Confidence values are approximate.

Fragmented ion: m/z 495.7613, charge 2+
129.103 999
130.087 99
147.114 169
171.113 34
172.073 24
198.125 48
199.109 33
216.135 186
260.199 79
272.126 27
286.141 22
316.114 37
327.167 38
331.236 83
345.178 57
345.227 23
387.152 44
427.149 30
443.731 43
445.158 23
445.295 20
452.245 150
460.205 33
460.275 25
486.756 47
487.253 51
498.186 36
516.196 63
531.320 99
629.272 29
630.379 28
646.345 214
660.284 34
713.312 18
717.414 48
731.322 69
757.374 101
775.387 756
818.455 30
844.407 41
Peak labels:
y1-H2O	129.103
y1-NH3	130.087
y1	147.114
b2-H2O	198.125
b2-NH3	199.109
b2	216.135
y2	260.199
int. AEA	272.126
int. EDA	316.114
b3-H2O	327.167
y3	331.236
b3	345.178
int. DAEA	387.152
y8-NH3++	443.731
int. EDAE	445.158
y8++	452.245
b4	460.205
y4	460.275
precursor-H2O++	486.756
precursor-NH3++	487.253
y5	531.320
y6	646.345
b6	660.284
b7-H2O	713.312
b7	731.322
y7-H2O	757.374
y7	775.387
b8	844.407
Top hit: SKEDAEALK (high)
Modifications: none | Formula: C41H71N11O17 | Precursor mass error: +5.2 ppm | Share of listed intensity explained: 90% | Bonds covered: 8 of 8 | Neutral mass: 989.508 Da | Termini: one end was not made by the enzyme | Order not fixed by the main ion series: none

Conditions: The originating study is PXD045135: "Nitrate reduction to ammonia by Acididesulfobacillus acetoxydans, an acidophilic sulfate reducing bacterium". Species: Acididesulfobacillus acetoxydans. Acididesulfobacillus acetoxydans, an acidophilic sulfate reducer, was grown with nitrate or sulfate as electron acceptor to find enzymes of dissimilatory nitrate reduction to ammonium. Comparative proteomics of four biological replicates per condition was performed. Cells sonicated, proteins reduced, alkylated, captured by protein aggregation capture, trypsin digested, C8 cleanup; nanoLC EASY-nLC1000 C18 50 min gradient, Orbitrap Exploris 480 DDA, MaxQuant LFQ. The sample: strain: DSM 29876; material: cells; medium: anoxic basal medium with glycerol and yeast extract; time: mid-exponential phase; treatment: nitrate as electron acceptor (20 mM nitrate). The proteins were cleaved with trypsin. Spectra were acquired by HCD fragmentation; the instrument was Orbitrap Exploris 480.